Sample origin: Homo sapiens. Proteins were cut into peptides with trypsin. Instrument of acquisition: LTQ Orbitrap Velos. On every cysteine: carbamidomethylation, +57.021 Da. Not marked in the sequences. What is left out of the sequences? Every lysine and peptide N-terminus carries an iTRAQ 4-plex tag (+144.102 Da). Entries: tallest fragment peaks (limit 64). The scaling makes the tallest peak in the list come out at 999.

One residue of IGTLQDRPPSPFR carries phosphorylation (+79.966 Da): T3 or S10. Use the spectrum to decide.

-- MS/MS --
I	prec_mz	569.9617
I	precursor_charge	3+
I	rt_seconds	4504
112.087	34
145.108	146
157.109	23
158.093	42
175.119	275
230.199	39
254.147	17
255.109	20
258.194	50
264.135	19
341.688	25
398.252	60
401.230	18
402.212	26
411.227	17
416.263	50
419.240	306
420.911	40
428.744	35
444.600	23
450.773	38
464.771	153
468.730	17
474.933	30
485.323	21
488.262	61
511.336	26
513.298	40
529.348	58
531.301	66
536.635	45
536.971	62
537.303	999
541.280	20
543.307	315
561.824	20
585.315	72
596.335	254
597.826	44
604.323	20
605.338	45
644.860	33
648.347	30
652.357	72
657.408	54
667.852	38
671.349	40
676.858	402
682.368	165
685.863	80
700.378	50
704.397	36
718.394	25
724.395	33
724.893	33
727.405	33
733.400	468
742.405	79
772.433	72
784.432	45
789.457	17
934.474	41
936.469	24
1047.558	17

What is seen for b7^2 at 464.771, b4 at 529.348 and b6 at 772.433 fits S10 and does not fit T3. S10 is the site: IGTLQDRPPS(+79.97)PFR.

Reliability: 99%
Labelled peaks:
537.303: prec-H3PO4^3
676.858: y12-H3PO4^2
419.240: y3
175.119: y1
596.335: b10-H3PO4^2
682.368: y6-H3PO4
464.771: b7^2
145.108: cleaved tag
772.433: b6
585.315: y5-H3PO4
488.262: y4-H3PO4
398.252: b3-H2O
529.348: b4
657.408: b5
258.194: b1
416.263: b3
597.826: y10-H3PO4^2
158.093: y1-NH3
513.298: b8^2
230.199: a1
112.087: Imm-R-NH3
644.860: b11-H3PO4^2
648.347: y11-H3PO4^2
511.336: b4-H2O
402.212: y3-NH3
718.394: b12-H3PO4^2
341.688: y6-H3PO4^2
157.109: y1-H2O
541.280: y9-H3PO4^2
561.824: b9^2
401.230: y3-H2O
468.730: y7^2